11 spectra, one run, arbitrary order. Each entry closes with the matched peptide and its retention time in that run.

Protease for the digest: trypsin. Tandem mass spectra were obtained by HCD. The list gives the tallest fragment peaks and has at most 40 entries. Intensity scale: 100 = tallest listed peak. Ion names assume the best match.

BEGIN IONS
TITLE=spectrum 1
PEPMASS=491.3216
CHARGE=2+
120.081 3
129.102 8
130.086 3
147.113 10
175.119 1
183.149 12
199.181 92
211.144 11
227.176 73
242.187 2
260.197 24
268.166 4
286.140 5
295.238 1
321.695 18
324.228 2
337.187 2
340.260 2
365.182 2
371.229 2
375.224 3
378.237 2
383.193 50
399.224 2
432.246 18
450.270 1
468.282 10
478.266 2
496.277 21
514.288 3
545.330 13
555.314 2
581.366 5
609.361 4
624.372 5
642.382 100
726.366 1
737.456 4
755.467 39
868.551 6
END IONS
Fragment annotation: 147.113 -> y1; 260.197 -> y2; 375.224 -> y3; 432.246 -> y4; 545.330 -> y5; 642.382 -> y6; 321.695 -> y6 2+; 755.467 -> y7; 378.237 -> y7 2+; 868.551 -> y8; 227.176 -> b2; 340.260 -> b3; 129.102 -> y1-H2O; 130.086 -> y1-NH3; 242.187 -> y2-H2O; 624.372 -> y6-H2O; 737.456 -> y7-H2O; 199.181 -> a2; 183.149 -> int. LP-CO; 211.144 -> int. LP; 268.166 -> int. PLG; 286.140 -> int. LGD; 324.228 -> int. LLP; 383.193 -> int. PLGD; 399.224 -> int. LGDI; 496.277 -> int. PLGDI
Proposed sequence: LLLPLGDIK, 99%
Elution time: 55.2 minutes

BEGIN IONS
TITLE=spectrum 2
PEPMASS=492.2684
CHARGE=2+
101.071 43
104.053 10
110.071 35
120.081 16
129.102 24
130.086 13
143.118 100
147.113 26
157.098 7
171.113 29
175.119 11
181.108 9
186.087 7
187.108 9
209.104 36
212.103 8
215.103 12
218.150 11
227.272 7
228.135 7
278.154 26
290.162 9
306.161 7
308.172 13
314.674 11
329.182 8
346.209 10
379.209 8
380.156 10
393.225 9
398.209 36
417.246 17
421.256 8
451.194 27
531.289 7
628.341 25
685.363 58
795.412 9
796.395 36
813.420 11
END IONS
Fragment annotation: 147.113 -> y1; 218.150 -> y2; 346.209 -> y3; 417.246 -> y4; 531.289 -> y5; 628.341 -> y6; 314.674 -> y6 2+; 685.363 -> y7; 813.420 -> y8; 171.113 -> b2; 129.102 -> y1-H2O; 130.086 -> y1-NH3; 329.182 -> y3-NH3; 306.161 -> y6-NH3 2+; 796.395 -> y8-NH3; 143.118 -> a2; 186.087 -> int. QG; 212.103 -> int. PN; 228.135 -> int. VQ; 101.071 -> immonium Q
Proposed sequence: AVQGPNAQAK, 99%
Elution time: 41.5 minutes

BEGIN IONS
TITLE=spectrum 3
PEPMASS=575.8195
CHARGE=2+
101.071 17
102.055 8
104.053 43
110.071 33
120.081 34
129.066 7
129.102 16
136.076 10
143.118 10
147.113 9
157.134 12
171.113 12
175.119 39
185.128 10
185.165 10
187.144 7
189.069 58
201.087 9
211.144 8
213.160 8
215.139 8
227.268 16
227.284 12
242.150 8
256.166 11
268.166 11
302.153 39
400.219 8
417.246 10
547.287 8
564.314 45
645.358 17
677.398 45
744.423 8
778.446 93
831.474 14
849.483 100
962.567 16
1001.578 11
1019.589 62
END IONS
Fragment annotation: 175.119 -> y1; 417.246 -> y3; 564.314 -> y4; 677.398 -> y5; 778.446 -> y6; 849.483 -> y7; 962.567 -> y8; 1019.589 -> y9; 189.069 -> b2; 302.153 -> b3; 400.219 -> y3-NH3; 547.287 -> y4-NH3; 831.474 -> y7-H2O; 1001.578 -> y9-H2O; 143.118 -> int. GL-CO; 157.134 -> int. LA-CO; 171.113 -> int. GL; 185.128 -> int. LA; 187.144 -> int. TI-CO; 215.139 -> int. TI; 242.150 -> int. GLA; 102.055 -> immonium E; 104.053 -> immonium M; 120.081 -> immonium F
Proposed sequence: MGLATIFLER, 99%
Elution time: 59.9 minutes

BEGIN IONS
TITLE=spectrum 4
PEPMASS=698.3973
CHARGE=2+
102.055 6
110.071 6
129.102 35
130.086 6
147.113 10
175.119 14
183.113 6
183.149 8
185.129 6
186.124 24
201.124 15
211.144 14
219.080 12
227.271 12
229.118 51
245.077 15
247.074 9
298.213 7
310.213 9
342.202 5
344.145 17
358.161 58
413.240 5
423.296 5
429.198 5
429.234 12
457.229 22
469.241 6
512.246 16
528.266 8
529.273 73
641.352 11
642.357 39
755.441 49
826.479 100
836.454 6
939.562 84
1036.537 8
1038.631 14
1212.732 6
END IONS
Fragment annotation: 175.119 -> y1; 529.273 -> y5; 642.357 -> y6; 755.441 -> y7; 826.479 -> y8; 939.562 -> y9; 1038.631 -> y10; 229.118 -> b2; 358.161 -> b3; 457.229 -> b4; 641.352 -> b6; 512.246 -> y5-NH3; 201.124 -> a2; 429.234 -> a4; 183.149 -> int. LP-CO; 185.129 -> int. IA; 211.144 -> int. LP; 245.077 -> int. DE; 298.213 -> int. IAL; 342.202 -> int. EVI; 344.145 -> int. DEV; 413.240 -> int. EVIA; 102.055 -> immonium E
Proposed sequence: LDEVIALLPGAER, 99%
Elution time: 58.1 minutes

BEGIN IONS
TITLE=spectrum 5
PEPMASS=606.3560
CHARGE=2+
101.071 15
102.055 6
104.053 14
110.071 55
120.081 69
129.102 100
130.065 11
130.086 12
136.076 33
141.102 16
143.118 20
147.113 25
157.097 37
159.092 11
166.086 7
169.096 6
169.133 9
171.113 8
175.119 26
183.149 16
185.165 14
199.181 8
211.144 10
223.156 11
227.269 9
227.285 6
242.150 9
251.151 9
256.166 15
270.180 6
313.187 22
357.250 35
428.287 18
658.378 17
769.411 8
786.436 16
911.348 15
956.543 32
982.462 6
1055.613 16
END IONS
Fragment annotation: 147.113 -> y1; 357.250 -> y3; 428.287 -> y4; 658.378 -> y6; 786.436 -> y7; 956.543 -> y9; 1055.613 -> y10; 157.097 -> b1; 256.166 -> b2; 313.187 -> b3; 130.086 -> y1-NH3; 769.411 -> y7-NH3; 129.102 -> a1; 141.102 -> int. AP-CO; 143.118 -> int. GL-CO; 169.096 -> int. AP; 171.113 -> int. GL; 183.149 -> int. PL-CO; 211.144 -> int. PL; 242.150 -> int. LQ; 270.180 -> int. VGL; 101.071 -> immonium Q; 102.055 -> immonium E
Proposed sequence: (carb)-IVGLQTEAPLK, 90%
Elution time: 56.8 minutes

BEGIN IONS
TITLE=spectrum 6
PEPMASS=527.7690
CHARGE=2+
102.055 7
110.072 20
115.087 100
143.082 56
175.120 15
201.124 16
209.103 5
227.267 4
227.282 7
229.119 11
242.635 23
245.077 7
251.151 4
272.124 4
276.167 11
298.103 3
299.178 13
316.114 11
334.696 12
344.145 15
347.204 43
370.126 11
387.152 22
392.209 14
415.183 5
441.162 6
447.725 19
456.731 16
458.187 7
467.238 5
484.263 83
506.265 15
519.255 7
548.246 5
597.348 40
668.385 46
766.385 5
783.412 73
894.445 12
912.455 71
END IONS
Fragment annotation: 175.120 -> y1; 276.167 -> y2; 347.204 -> y3; 484.263 -> y4; 242.635 -> y4 2+; 597.348 -> y5; 299.178 -> y5 2+; 668.385 -> y6; 334.696 -> y6 2+; 783.412 -> y7; 392.209 -> y7 2+; 912.455 -> y8; 456.731 -> y8 2+; 143.082 -> b1; 272.124 -> b2; 387.152 -> b3; 458.187 -> b4; 467.238 -> y4-NH3; 766.385 -> y7-NH3; 894.445 -> y8-H2O; 447.725 -> y8-H2O 2+; 115.087 -> a1; 519.255 -> parent-NH3 2+; 209.103 -> int. HA; 245.077 -> int. ED; 251.151 -> int. LH; 298.103 -> int. EDA-H2O; 316.114 -> int. EDA; 102.055 -> immonium E; 110.072 -> immonium H
Proposed sequence: (carb)-VEDALHATR, 85%
Elution time: 25.9 minutes

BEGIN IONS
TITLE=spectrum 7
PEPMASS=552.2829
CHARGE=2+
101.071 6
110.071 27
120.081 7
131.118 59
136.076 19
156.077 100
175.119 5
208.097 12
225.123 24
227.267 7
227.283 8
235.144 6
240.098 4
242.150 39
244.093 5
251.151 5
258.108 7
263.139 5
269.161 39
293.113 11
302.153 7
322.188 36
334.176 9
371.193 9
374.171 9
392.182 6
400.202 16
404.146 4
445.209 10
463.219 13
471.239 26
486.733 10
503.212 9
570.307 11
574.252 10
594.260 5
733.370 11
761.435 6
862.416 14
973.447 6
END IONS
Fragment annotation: 156.077 -> y1; 269.161 -> y2; 400.202 -> y3; 471.239 -> y4; 570.307 -> y5; 733.370 -> y6; 862.416 -> y7; 242.150 -> b2; 371.193 -> b3; 251.151 -> y2-H2O; 973.447 -> y8-NH3; 486.733 -> y8-H2O 2+; 225.123 -> b2-NH3; 235.144 -> int. YV-CO; 240.098 -> int. QE-H2O; 258.108 -> int. QE; 263.139 -> int. YV; 293.113 -> int. EY; 302.153 -> int. VAM; 334.176 -> int. YVA; 374.171 -> int. EYV-H2O; 392.182 -> int. EYV; 463.219 -> int. EYVA; 101.071 -> immonium Q; 110.071 -> immonium H; 136.076 -> immonium Y
Proposed sequence: LQEYVAMLH, 99%
Elution time: 37.1 minutes

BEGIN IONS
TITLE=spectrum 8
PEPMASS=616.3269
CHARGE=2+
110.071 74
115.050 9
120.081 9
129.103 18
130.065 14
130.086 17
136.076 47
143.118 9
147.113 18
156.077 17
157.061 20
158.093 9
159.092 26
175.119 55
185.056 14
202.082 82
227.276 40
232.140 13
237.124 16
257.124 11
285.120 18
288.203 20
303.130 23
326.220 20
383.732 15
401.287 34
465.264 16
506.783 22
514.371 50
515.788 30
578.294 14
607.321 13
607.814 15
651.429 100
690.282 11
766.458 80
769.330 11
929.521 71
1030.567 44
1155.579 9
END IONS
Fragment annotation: 175.119 -> y1; 288.203 -> y2; 401.287 -> y3; 514.371 -> y4; 651.429 -> y5; 326.220 -> y5 2+; 766.458 -> y6; 383.732 -> y6 2+; 929.521 -> y7; 465.264 -> y7 2+; 1030.567 -> y8; 515.788 -> y8 2+; 202.082 -> b2; 303.130 -> b3; 158.093 -> y1-NH3; 506.783 -> y8-H2O 2+; 185.056 -> b2-NH3; 285.120 -> b3-H2O; 607.321 -> parent-H2O 2+; 607.814 -> parent-NH3 2+; 110.071 -> immonium H; 136.076 -> immonium Y
Proposed sequence: SNTYDHLIIR, 99%
Elution time: 24.7 minutes

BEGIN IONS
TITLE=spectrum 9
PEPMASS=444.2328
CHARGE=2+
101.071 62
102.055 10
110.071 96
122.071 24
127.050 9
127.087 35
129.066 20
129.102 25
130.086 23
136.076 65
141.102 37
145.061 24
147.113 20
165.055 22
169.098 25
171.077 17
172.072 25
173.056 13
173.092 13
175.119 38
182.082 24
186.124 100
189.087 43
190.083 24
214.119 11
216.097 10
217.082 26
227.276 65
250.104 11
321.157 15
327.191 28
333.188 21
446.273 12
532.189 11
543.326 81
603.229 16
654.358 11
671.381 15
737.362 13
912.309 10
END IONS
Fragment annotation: 175.119 -> y1; 333.188 -> y3; 446.273 -> y4; 543.326 -> y5; 671.381 -> y6; 217.082 -> b2; 654.358 -> y6-NH3; 327.191 -> y6-H2O 2+; 189.087 -> a2; 101.071 -> immonium Q; 102.055 -> immonium E
Proposed sequence: SEQPIGTR, 99%
Elution time: 5.4 minutes

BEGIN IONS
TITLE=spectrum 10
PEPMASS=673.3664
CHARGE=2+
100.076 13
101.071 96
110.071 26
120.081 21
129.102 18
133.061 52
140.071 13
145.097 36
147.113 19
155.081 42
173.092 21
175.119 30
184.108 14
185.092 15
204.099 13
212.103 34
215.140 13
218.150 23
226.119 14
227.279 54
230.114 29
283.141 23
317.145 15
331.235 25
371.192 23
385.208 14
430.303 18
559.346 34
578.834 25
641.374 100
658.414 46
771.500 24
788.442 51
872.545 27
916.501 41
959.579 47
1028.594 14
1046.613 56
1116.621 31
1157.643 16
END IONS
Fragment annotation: 175.119 -> y1; 641.374 -> y5; 788.442 -> y6; 916.501 -> y7; 1116.621 -> y9; 230.114 -> b2; 317.145 -> b3; 212.103 -> b2-H2O; 101.071 -> a1; 120.081 -> immonium F
Proposed sequence: QTSLQFPQIQR, 99%
Elution time: 37.8 minutes

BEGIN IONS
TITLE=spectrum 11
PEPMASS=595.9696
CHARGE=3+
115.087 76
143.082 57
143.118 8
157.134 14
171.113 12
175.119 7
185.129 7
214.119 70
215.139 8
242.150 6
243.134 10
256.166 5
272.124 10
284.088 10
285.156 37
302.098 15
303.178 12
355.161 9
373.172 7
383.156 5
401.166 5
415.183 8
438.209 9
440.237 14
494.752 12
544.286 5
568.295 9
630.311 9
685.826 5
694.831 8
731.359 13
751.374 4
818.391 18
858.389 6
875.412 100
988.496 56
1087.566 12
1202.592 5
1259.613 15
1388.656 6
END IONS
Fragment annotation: 175.119 -> y1; 303.178 -> y3; 440.237 -> y4; 568.295 -> y5; 731.359 -> y6; 818.391 -> y7; 875.412 -> y8; 438.209 -> y8 2+; 988.496 -> y9; 494.752 -> y9 2+; 1087.566 -> y10; 544.286 -> y10 2+; 1202.592 -> y11; 1259.613 -> y12; 630.311 -> y12 2+; 1388.656 -> y13; 694.831 -> y13 2+; 751.374 -> y14 2+; 143.082 -> b1; 214.119 -> b2; 285.156 -> b3; 858.389 -> y8-NH3; 685.826 -> y13-H2O 2+; 115.087 -> a1; 143.118 -> int. LG-CO; 157.134 -> int. AL-CO; 171.113 -> int. LG; 185.129 -> int. AL; 215.139 -> int. LE-CO; 243.134 -> int. LE; 256.166 -> int. AAL; 272.124 -> int. GDV; 284.088 -> int. EGD-H2O; 302.098 -> int. EGD; 401.166 -> int. EGDV; 415.183 -> int. LEGD
Proposed sequence: (carb)-VAALEGDVLGSYQHGAR, 85%
Elution time: 61.2 minutes